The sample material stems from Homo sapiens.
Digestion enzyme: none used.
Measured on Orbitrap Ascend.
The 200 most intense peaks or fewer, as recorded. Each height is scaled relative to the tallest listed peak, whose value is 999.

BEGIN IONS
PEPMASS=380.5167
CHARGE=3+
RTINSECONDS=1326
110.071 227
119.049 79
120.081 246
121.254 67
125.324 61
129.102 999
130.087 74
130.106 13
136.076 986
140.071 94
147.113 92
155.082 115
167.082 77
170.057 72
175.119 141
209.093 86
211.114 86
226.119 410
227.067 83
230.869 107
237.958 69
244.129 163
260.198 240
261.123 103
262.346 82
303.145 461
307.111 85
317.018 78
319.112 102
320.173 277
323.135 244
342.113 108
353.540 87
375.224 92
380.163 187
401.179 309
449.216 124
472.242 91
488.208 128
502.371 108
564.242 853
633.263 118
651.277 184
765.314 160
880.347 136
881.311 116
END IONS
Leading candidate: YREDSNDKI (prob. 99%)
Modifications: none
Molecular formula: C47H74N14O19
Calculated monoisotopic mass: 1138.5255 Da
Mass error: +2.5 ppm
Explained intensity: 49%
Backbone bonds with an ion: 6 of 8
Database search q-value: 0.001
Organism: Homo sapiens
Order not shown by the fragments: Y1-R2, K8-I9
Matched peaks: y2 at 260.198 | y3 at 375.224 | b2 at 320.173 | b3 at 449.216 | b4 at 564.242 | b5 at 651.277 | b6 at 765.314 | b7 at 880.347 | y4-NH3 at 472.242 | b2-NH3 at 303.145 | b5-H2O at 633.263 | internal DK at 244.129 | internal RED at 401.179 | internal REDS at 488.208 | imm(Y) at 136.076